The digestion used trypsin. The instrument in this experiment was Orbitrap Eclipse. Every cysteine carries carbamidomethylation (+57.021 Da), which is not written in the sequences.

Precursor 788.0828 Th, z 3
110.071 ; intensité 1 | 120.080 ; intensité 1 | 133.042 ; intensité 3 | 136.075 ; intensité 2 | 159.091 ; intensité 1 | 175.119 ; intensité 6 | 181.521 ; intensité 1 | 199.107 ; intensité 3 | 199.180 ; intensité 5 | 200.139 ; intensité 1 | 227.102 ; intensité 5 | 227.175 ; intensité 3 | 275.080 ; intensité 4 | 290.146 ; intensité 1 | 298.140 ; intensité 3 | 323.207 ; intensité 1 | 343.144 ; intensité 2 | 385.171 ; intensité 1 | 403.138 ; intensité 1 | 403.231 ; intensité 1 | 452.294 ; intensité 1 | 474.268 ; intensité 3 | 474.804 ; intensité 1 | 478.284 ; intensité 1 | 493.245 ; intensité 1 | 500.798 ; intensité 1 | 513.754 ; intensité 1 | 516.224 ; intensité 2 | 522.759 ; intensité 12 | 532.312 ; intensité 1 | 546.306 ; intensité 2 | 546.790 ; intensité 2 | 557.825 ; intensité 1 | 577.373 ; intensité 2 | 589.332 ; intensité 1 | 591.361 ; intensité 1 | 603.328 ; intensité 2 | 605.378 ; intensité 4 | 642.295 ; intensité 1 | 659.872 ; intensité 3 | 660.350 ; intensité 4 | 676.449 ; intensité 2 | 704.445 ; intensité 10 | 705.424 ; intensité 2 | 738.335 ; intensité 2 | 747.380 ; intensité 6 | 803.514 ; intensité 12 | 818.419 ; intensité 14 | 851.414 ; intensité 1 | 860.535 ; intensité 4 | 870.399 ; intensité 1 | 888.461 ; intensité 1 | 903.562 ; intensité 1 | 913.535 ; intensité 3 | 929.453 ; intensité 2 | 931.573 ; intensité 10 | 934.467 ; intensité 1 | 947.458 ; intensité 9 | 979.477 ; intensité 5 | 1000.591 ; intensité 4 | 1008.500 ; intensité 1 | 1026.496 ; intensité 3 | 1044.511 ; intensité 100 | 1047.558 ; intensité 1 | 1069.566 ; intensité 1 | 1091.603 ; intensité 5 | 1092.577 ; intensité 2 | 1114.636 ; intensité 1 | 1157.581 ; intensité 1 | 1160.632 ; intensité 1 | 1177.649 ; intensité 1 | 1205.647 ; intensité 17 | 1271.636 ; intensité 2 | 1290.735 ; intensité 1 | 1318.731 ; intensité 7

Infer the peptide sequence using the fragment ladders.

The precursor at m/z 788.0828, charge 3+, has a neutral mass of 2361.227 Da.

Start at 19.018 (water plus a proton) and follow the y series from the C-terminus:
y1 175.119: +156.101 = R
y2 290.146: +115.027 = D
y3 403.231: +113.085 = L/I
y4 474.268: +71.037 = A
y5 660.350: +186.082 = W
y6 747.380: +87.030 = S
y7 818.419: +71.039 = A
y8 947.458: +129.039 = E
y9 1044.511: +97.053 = P
y11 1271.636: +227.125 = perhaps A + R, or L/I + N, or Q + V (order unknown)
Remaining mass between the last y ion and MH+: 1090.60 = residues not identified by this step

The b-ion series, read from the N-terminus, with a start of 1.007 (one proton):
b2 227.175: +226.168 = a mass that would fit L/I + L/I
b(n) 605.378: +378.203 = residues not identified by this step
b(n) 704.445: +99.067 = V
b(n) 803.514: +99.069 = V
b(n) 860.535: +57.021 = G
b(n) 931.573: +71.038 = A
b(n) 1091.603: +160.030 = C(+57.02)
b(n) 1205.647: +114.044 = N
b(n) 1318.731: +113.084 = L/I

These steps get as far as <226.168><378.203>VVGACNLPEASWALDR, leaving the gaps open. Leu and Ile weigh the same, so both are written L.

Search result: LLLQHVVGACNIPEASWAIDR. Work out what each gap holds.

LL accounts for the 226.168 gap (calc. 226.168).
LQH accounts for the 378.203 gap (calc. 378.202).
The peptide's calculated mass is 2361.226 Da.

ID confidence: 0.99
Interpreted peaks: immonium H = 110.071, immonium C(cam) = 133.042, immonium W = 159.091, y1 = 175.119, internal PE-CO = 199.107, a2 = 199.180, internal PE = 227.102, b2 = 227.175, internal CN = 275.080, y2 = 290.146, internal PEA = 298.140, internal PEAS = 385.171, internal GACN = 403.138, y3 = 403.231, y4 = 474.268, y9-H2O 2+ = 513.754, y9 2+ = 522.759, b10 2+ = 546.306, b11 2+ = 603.328, b5 = 605.378, b12 2+ = 659.872, y5 = 660.350, a6 = 676.449, b6 = 704.445, y6 = 747.380, b7 = 803.514, y7 = 818.419, b8 = 860.535, y8-H2O = 929.453, b9 = 931.573, y8 = 947.458, y9-H2O = 1026.496, y9 = 1044.511, b10 = 1091.603, a11 = 1177.649, b11 = 1205.647, y11 = 1271.636, a12 = 1290.735, b12 = 1318.731